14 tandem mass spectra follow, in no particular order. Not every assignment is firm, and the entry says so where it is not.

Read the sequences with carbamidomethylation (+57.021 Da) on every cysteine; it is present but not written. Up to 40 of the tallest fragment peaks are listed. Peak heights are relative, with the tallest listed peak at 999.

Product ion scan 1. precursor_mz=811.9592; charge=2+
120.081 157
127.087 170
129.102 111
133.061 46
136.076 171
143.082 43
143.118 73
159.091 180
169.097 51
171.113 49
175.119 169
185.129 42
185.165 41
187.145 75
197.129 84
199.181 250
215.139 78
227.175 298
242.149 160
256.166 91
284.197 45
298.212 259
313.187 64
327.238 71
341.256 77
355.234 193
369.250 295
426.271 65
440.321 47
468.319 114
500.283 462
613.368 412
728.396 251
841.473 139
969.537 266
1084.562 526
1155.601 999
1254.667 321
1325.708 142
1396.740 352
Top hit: ILAAVADQLDLPVER (99%)
PTMs: none; Calculated mass: 1621.9039 Da; Share of listed intensity explained: 83%; Cleavages seen: 11 of 14; Precursor neutral mass: 1621.904 Da
Annotation:
120.081 157 n/a
127.087 170 n/a
129.102 111 n/a
133.061 46 n/a
136.076 171 n/a
143.082 43 int(AA)
143.118 73 int(AV-CO)
159.091 180 n/a
169.097 51 n/a
171.113 49 int(AV)
175.119 169 y1
185.129 42 int(LA)
185.165 41 n/a
187.145 75 n/a
197.129 84 int(PV)
199.181 250 a2
215.139 78 n/a
227.175 298 b2
242.149 160 int(QL)
256.166 91 int(LAA)
284.197 45 n/a
298.212 259 b3
313.187 64 int(AAVA)
327.238 71 n/a
341.256 77 a4
355.234 193 int(LAAV)
369.250 295 b4
426.271 65 n/a
440.321 47 a5
468.319 114 b5
500.283 462 y4
613.368 412 y5
728.396 251 y6
841.473 139 y7
969.537 266 y8
1084.562 526 y9
1155.601 999 y10
1254.667 321 y11
1325.708 142 y12
1396.740 352 y13

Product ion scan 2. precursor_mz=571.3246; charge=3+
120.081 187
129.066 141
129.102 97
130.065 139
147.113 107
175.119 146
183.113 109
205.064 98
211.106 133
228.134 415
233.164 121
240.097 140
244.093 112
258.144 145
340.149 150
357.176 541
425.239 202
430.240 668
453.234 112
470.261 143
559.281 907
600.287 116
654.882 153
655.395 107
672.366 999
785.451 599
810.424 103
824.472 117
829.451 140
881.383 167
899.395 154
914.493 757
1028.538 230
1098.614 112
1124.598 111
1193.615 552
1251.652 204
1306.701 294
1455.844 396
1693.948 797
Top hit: QQFGRPLAANQLIQK (60%)
Precursor neutral mass: 1710.952 Da
Annotation:
120.081 187 immonium F
129.066 141 n/a
129.102 97 y1-H2O
130.065 139 n/a
147.113 107 y1
175.119 146 n/a
183.113 109 n/a
205.064 98 n/a
211.106 133 n/a
228.134 415 n/a
233.164 121 n/a
240.097 140 b2-NH3
244.093 112 n/a
258.144 145 y2-NH3
340.149 150 n/a
357.176 541 n/a
425.239 202 n/a
430.240 668 n/a
453.234 112 n/a
470.261 143 n/a
559.281 907 n/a
600.287 116 b5-NH3
654.882 153 y12²⁺
655.395 107 n/a
672.366 999 n/a
785.451 599 n/a
810.424 103 b7-NH3
824.472 117 n/a
829.451 140 n/a
881.383 167 n/a
899.395 154 n/a
914.493 757 n/a
1028.538 230 n/a
1098.614 112 n/a
1124.598 111 n/a
1193.615 552 b11-H2O
1251.652 204 n/a
1306.701 294 b12-H2O
1455.844 396 y13
1693.948 797 n/a

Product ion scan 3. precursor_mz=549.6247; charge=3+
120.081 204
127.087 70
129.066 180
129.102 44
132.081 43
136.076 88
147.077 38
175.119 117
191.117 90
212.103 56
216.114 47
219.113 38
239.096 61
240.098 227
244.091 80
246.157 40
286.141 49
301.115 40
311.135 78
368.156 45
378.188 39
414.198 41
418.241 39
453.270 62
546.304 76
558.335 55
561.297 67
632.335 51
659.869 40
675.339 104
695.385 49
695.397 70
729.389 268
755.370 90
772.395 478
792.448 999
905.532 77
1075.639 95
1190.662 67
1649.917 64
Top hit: EQAGADGLLPHQALAR (99%)
PTMs: none; Calculated mass: 1645.8536 Da; Share of listed intensity explained: 53%; Cleavages seen: 10 of 15; Precursor neutral mass: 1645.852 Da
Annotation:
120.081 204 n/a
127.087 70 n/a
129.066 180 int(AG)
129.102 44 n/a
132.081 43 n/a
136.076 88 n/a
147.077 38 n/a
175.119 117 y1
191.117 90 n/a
212.103 56 n/a
216.114 47 n/a
219.113 38 n/a
239.096 61 n/a
240.098 227 b2-H2O
244.091 80 int(GAD)
246.157 40 y2
286.141 49 int(DGL)
301.115 40 int(GADG)
311.135 78 b3-H2O
368.156 45 b4-H2O
378.188 39 n/a
414.198 41 n/a
418.241 39 n/a
453.270 62 y8²⁺
546.304 76 n/a
558.335 55 y5
561.297 67 n/a
632.335 51 n/a
659.869 40 y13²⁺
675.339 104 n/a
695.385 49 y14²⁺
695.397 70 y6
729.389 268 n/a
755.370 90 n/a
772.395 478 n/a
792.448 999 y7
905.532 77 y8
1075.639 95 y10
1190.662 67 y11
1649.917 64 n/a

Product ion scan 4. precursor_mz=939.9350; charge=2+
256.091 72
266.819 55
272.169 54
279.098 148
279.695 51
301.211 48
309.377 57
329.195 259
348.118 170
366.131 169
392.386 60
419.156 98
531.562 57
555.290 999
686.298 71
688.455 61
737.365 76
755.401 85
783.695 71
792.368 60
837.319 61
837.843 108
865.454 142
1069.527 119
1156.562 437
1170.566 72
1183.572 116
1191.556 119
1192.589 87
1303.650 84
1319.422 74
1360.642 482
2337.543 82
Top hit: AGDAGFGFSANETVPEPGR (90%)
PTMs: none; Calculated mass: 1877.8544 Da; Share of listed intensity explained: 52%; Cleavages seen: 7 of 18; Precursor neutral mass: 1877.855 Da
Annotation:
256.091 72 n/a
266.819 55 n/a
272.169 54 n/a
279.098 148 n/a
279.695 51 n/a
301.211 48 n/a
309.377 57 n/a
329.195 259 y3
348.118 170 n/a
366.131 169 n/a
392.386 60 n/a
419.156 98 n/a
531.562 57 n/a
555.290 999 y5
686.298 71 n/a
688.455 61 n/a
737.365 76 n/a
755.401 85 y7
783.695 71 n/a
792.368 60 n/a
837.319 61 n/a
837.843 108 n/a
865.454 142 n/a
1069.527 119 y10
1156.562 437 y11
1170.566 72 n/a
1183.572 116 n/a
1191.556 119 n/a
1192.589 87 n/a
1303.650 84 y12
1319.422 74 n/a
1360.642 482 y13
2337.543 82 n/a

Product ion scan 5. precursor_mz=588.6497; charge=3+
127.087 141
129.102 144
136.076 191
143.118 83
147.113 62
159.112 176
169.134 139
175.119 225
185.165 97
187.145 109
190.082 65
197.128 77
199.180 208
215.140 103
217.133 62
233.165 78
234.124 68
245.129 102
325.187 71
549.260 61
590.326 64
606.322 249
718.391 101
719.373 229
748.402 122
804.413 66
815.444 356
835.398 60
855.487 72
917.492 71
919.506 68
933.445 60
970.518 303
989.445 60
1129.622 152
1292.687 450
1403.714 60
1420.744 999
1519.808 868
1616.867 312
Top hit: FPVQYVNRPNLNFR (90%)
PTMs: none; Calculated mass: 1762.9267 Da; Share of listed intensity explained: 53%; Cleavages seen: 6 of 13; Precursor neutral mass: 1762.927 Da
Annotation:
127.087 141 n/a
129.102 144 n/a
136.076 191 immonium Y
143.118 83 n/a
147.113 62 n/a
159.112 176 n/a
169.134 139 int(PV-CO)
175.119 225 y1
185.165 97 n/a
187.145 109 n/a
190.082 65 n/a
197.128 77 int(PV)
199.180 208 n/a
215.140 103 n/a
217.133 62 a2
233.165 78 n/a
234.124 68 n/a
245.129 102 b2
325.187 71 int(PVQ)
549.260 61 n/a
590.326 64 n/a
606.322 249 n/a
718.391 101 n/a
719.373 229 n/a
748.402 122 n/a
804.413 66 n/a
815.444 356 n/a
835.398 60 n/a
855.487 72 n/a
917.492 71 n/a
919.506 68 n/a
933.445 60 n/a
970.518 303 n/a
989.445 60 n/a
1129.622 152 y9
1292.687 450 y10
1403.714 60 y11-NH3
1420.744 999 y11
1519.808 868 y12
1616.867 312 y13

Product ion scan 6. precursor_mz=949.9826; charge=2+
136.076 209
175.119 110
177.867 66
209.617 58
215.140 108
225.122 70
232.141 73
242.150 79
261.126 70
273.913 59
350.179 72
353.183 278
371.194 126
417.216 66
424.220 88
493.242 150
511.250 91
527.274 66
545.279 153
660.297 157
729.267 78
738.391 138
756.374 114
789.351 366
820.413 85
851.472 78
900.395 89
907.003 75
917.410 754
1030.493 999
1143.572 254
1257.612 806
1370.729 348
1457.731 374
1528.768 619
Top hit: ELQASLNLLQEDQNAGR (99%)
PTMs: none; Calculated mass: 1897.9494 Da; Share of listed intensity explained: 81%; Cleavages seen: 12 of 16; Precursor neutral mass: 1897.951 Da
Annotation:
136.076 209 n/a
175.119 110 y1
177.867 66 n/a
209.617 58 n/a
215.140 108 a2
225.122 70 b2-H2O
232.141 73 y2
242.150 79 int(LQ)
261.126 70 n/a
273.913 59 n/a
350.179 72 n/a
353.183 278 b3-H2O
371.194 126 b3
417.216 66 y4
424.220 88 b4-H2O
493.242 150 n/a
511.250 91 b5-H2O
527.274 66 n/a
545.279 153 y5
660.297 157 y6
729.267 78 n/a
738.391 138 b7-H2O
756.374 114 n/a
789.351 366 y7
820.413 85 y15-NH3²⁺
851.472 78 b8-H2O
900.395 89 y8-NH3
907.003 75 n/a
917.410 754 y8
1030.493 999 y9
1143.572 254 y10
1257.612 806 y11
1370.729 348 n/a
1457.731 374 y13
1528.768 619 y14

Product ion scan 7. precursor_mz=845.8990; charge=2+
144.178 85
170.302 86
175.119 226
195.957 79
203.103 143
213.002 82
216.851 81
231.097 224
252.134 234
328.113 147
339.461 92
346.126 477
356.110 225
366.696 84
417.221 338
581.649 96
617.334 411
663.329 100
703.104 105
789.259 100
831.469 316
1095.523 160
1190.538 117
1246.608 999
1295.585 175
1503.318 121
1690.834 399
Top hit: TEDVGNDETISIGANR (90%)
PTMs: none; Calculated mass: 1689.7806 Da; Share of listed intensity explained: 58%; Cleavages seen: 7 of 15; Precursor neutral mass: 1689.783 Da
Annotation:
144.178 85 n/a
170.302 86 n/a
175.119 226 y1
195.957 79 n/a
203.103 143 a2
213.002 82 n/a
216.851 81 n/a
231.097 224 b2
252.134 234 n/a
328.113 147 b3-H2O
339.461 92 n/a
346.126 477 b3
356.110 225 n/a
366.696 84 n/a
417.221 338 y4
581.649 96 n/a
617.334 411 y6
663.329 100 n/a
703.104 105 n/a
789.259 100 n/a
831.469 316 y8
1095.523 160 n/a
1190.538 117 n/a
1246.608 999 y12
1295.585 175 n/a
1503.318 121 n/a
1690.834 399 n/a

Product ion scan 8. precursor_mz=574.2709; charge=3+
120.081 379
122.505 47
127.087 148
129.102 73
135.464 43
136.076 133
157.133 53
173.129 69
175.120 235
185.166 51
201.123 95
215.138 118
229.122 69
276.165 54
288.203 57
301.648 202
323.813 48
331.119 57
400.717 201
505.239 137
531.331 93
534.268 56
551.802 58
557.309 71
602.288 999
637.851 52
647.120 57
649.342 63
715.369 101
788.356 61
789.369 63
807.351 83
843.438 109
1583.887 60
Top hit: LAM[Oxidation]CSLDAQIPSQDR (90%)
PTMs: oxidation on M3; Calculated mass: 1719.7920 Da; Share of listed intensity explained: 50%; Cleavages seen: 6 of 14; Precursor neutral mass: 1719.791 Da
Annotation:
120.081 379 n/a
122.505 47 n/a
127.087 148 n/a
129.102 73 n/a
135.464 43 n/a
136.076 133 n/a
157.133 53 a2
173.129 69 int(SL-CO)
175.120 235 y1
185.166 51 n/a
201.123 95 int(SL)
215.138 118 n/a
229.122 69 n/a
276.165 54 n/a
288.203 57 n/a
301.648 202 y5²⁺
323.813 48 n/a
331.119 57 n/a
400.717 201 n/a
505.239 137 y4
531.331 93 n/a
534.268 56 n/a
551.802 58 n/a
557.309 71 n/a
602.288 999 y5
637.851 52 n/a
647.120 57 n/a
649.342 63 n/a
715.369 101 y6
788.356 61 n/a
789.369 63 n/a
807.351 83 b7
843.438 109 y7
1583.887 60 n/a

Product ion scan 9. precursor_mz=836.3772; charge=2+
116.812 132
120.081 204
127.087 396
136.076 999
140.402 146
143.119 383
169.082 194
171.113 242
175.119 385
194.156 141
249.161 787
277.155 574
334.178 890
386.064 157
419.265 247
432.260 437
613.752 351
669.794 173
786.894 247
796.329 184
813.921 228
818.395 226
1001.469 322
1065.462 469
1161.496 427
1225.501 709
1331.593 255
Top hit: YLGICDGNM[Oxidation]AEGSLR (90%)
PTMs: oxidation on M9; Calculated mass: 1670.7392 Da; Share of listed intensity explained: 69%; Cleavages seen: 6 of 14; Precursor neutral mass: 1670.740 Da
Annotation:
116.812 132 n/a
120.081 204 n/a
127.087 396 n/a
136.076 999 immonium Y
140.402 146 n/a
143.119 383 int(LG-CO)
169.082 194 n/a
171.113 242 int(LG)
175.119 385 y1
194.156 141 n/a
249.161 787 a2
277.155 574 b2
334.178 890 b3
386.064 157 n/a
419.265 247 n/a
432.260 437 y4
613.752 351 n/a
669.794 173 y12²⁺
786.894 247 n/a
796.329 184 n/a
813.921 228 n/a
818.395 226 n/a
1001.469 322 y10-CH4SO
1065.462 469 y10
1161.496 427 y11-CH4SO
1225.501 709 y11
1331.593 255 n/a

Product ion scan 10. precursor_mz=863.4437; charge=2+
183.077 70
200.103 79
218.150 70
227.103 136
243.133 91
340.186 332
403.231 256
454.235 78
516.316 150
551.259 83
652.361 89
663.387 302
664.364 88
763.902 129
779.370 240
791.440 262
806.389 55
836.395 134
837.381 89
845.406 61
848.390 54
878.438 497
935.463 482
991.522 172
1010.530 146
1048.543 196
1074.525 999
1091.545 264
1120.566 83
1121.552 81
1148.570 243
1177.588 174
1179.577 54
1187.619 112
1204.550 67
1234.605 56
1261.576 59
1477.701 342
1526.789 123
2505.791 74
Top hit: AQPELLPNAM[Oxidation]EELVR (90%)
PTMs: oxidation on M10; Calculated mass: 1724.8767 Da; Share of listed intensity explained: 34%; Cleavages seen: 4 of 14; Precursor neutral mass: 1724.873 Da
Annotation:
183.077 70 b2-NH3
200.103 79 b2
218.150 70 n/a
227.103 136 n/a
243.133 91 n/a
340.186 332 int(PEL)
403.231 256 n/a
454.235 78 n/a
516.316 150 y4
551.259 83 n/a
652.361 89 b6
663.387 302 n/a
664.364 88 int(PELLPN)
763.902 129 y13²⁺
779.370 240 n/a
791.440 262 n/a
806.389 55 n/a
836.395 134 n/a
837.381 89 n/a
845.406 61 y7-H2O
848.390 54 n/a
878.438 497 n/a
935.463 482 n/a
991.522 172 n/a
1010.530 146 y9-CH4SO
1048.543 196 n/a
1074.525 999 y9
1091.545 264 n/a
1120.566 83 n/a
1121.552 81 n/a
1148.570 243 n/a
1177.588 174 n/a
1179.577 54 n/a
1187.619 112 y10
1204.550 67 n/a
1234.605 56 n/a
1261.576 59 n/a
1477.701 342 n/a
1526.789 123 y13
2505.791 74 n/a

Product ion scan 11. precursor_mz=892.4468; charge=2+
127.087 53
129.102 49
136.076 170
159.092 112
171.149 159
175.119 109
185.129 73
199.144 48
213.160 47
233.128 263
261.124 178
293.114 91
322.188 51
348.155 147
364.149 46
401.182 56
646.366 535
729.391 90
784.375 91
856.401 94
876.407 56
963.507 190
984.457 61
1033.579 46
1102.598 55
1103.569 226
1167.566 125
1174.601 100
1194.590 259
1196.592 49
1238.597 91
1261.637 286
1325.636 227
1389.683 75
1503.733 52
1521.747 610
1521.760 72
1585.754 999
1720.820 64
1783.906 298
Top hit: VVPYSAGM[Oxidation]GLM[Oxidation]PGGIFR (99%)
PTMs: oxidation on M8 and oxidation on M11; Calculated mass: 1782.8797 Da; Share of listed intensity explained: 72%; Cleavages seen: 8 of 16; Precursor neutral mass: 1782.879 Da
Annotation:
127.087 53 n/a
129.102 49 n/a
136.076 170 immonium Y
159.092 112 n/a
171.149 159 a2
175.119 109 y1
185.129 73 n/a
199.144 48 b2
213.160 47 n/a
233.128 263 int(PY-CO)
261.124 178 int(PY)
293.114 91 n/a
322.188 51 y2
348.155 147 int(PYS)
364.149 46 n/a
401.182 56 n/a
646.366 535 y6
729.391 90 n/a
784.375 91 y15-H2O²⁺
856.401 94 n/a
876.407 56 n/a
963.507 190 y9
984.457 61 n/a
1033.579 46 n/a
1102.598 55 n/a
1103.569 226 y11-CH4SO
1167.566 125 y11
1174.601 100 y12-CH4SO
1194.590 259 n/a
1196.592 49 n/a
1238.597 91 y12
1261.637 286 y13-CH4SO
1325.636 227 y13
1389.683 75 n/a
1503.733 52 n/a
1521.747 610 y15-CH4SO
1521.760 72 n/a
1585.754 999 y15
1720.820 64 n/a
1783.906 298 n/a

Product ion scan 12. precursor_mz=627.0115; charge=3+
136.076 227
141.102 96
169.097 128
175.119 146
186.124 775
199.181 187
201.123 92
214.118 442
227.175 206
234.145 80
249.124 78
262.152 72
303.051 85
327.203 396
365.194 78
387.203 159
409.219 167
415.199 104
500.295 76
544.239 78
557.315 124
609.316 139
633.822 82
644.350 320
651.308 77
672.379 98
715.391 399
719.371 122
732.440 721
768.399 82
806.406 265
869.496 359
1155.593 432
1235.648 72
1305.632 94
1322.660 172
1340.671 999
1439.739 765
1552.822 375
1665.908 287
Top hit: NVLLVGQGNDHPLLFSR (99%)
PTMs: none; Calculated mass: 1878.0112 Da; Share of listed intensity explained: 68%; Cleavages seen: 10 of 16; Precursor neutral mass: 1878.013 Da
Annotation:
136.076 227 n/a
141.102 96 n/a
169.097 128 n/a
175.119 146 y1
186.124 775 a2
199.181 187 int(LL-CO)
201.123 92 n/a
214.118 442 b2
227.175 206 int(LL)
234.145 80 n/a
249.124 78 n/a
262.152 72 y2
303.051 85 n/a
327.203 396 b3
365.194 78 n/a
387.203 159 n/a
409.219 167 y3
415.199 104 n/a
500.295 76 n/a
544.239 78 n/a
557.315 124 n/a
609.316 139 n/a
633.822 82 n/a
644.350 320 n/a
651.308 77 n/a
672.379 98 n/a
715.391 399 n/a
719.371 122 n/a
732.440 721 y6
768.399 82 y14-NH3²⁺
806.406 265 n/a
869.496 359 y7
1155.593 432 y10
1235.648 72 n/a
1305.632 94 n/a
1322.660 172 y12-H2O
1340.671 999 y12
1439.739 765 y13
1552.822 375 y14
1665.908 287 y15

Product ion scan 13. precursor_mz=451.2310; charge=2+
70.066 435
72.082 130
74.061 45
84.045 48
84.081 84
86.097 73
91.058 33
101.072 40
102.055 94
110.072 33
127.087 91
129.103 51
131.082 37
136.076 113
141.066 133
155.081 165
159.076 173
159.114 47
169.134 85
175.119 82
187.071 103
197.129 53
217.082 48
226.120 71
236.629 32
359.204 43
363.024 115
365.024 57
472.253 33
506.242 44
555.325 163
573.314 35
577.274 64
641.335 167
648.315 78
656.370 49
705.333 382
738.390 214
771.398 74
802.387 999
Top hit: VPGAASM[Oxidation]PR (98%)
PTMs: oxidation on M7; Calculated mass: 900.4487 Da; Share of listed intensity explained: 71%; Cleavages seen: 6 of 8; Precursor neutral mass: 900.447 Da
Annotation:
70.066 435 immonium P
72.082 130 immonium V
74.061 45 n/a
84.045 48 n/a
84.081 84 n/a
86.097 73 n/a
91.058 33 n/a
101.072 40 n/a
102.055 94 n/a
110.072 33 n/a
127.087 91 int(PG-CO)
129.103 51 n/a
131.082 37 int(AS-CO)
136.076 113 n/a
141.066 133 int(AS-H2O)
155.081 165 int(PG)
159.076 173 int(AS)
159.114 47 n/a
169.134 85 a2
175.119 82 y1
187.071 103 n/a
197.129 53 b2
217.082 48 n/a
226.120 71 int(PGA)
236.629 32 n/a
359.204 43 n/a
363.024 115 n/a
365.024 57 n/a
472.253 33 n/a
506.242 44 y4
555.325 163 n/a
573.314 35 n/a
577.274 64 y5
641.335 167 y7-CH4SO
648.315 78 y6
656.370 49 n/a
705.333 382 y7
738.390 214 y8-CH4SO
771.398 74 n/a
802.387 999 y8

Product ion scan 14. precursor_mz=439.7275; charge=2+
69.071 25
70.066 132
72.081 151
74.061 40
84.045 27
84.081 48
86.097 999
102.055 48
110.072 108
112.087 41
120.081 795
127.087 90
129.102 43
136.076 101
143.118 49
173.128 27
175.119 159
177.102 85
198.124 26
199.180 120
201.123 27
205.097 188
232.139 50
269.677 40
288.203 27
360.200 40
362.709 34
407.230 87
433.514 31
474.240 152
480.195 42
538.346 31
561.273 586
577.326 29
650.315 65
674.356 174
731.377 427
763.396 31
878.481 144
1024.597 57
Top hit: FGLSNQGR (99%)
PTMs: none; Calculated mass: 877.4406 Da; Share of listed intensity explained: 70%; Cleavages seen: 7 of 7; Precursor neutral mass: 877.440 Da
Annotation:
69.071 25 n/a
70.066 132 n/a
72.081 151 n/a
74.061 40 n/a
84.045 27 immonium Q-NH3
84.081 48 n/a
86.097 999 immonium L/I
102.055 48 n/a
110.072 108 n/a
112.087 41 immonium R-NH3
120.081 795 immonium F
127.087 90 n/a
129.102 43 n/a
136.076 101 n/a
143.118 49 n/a
173.128 27 int(LS-CO)
175.119 159 y1
177.102 85 a2
198.124 26 n/a
199.180 120 n/a
201.123 27 int(LS)
205.097 188 b2
232.139 50 y2
269.677 40 n/a
288.203 27 n/a
360.200 40 y3
362.709 34 n/a
407.230 87 n/a
433.514 31 n/a
474.240 152 y4
480.195 42 n/a
538.346 31 n/a
561.273 586 y5
577.326 29 n/a
650.315 65 n/a
674.356 174 y6
731.377 427 y7
763.396 31 n/a
878.481 144 n/a
1024.597 57 n/a

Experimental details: The sample originates from Pseudomonas aeruginosa BWHPSA046. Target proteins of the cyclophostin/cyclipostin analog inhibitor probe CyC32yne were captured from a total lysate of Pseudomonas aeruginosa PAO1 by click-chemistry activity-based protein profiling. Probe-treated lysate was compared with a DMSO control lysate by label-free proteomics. Proteins were proteolysed with trypsin. The experiment used Q Exactive Plus as its mass spectrometer. Fragment peaks have been charge-reduced to 1+ wherever their charge could be determined.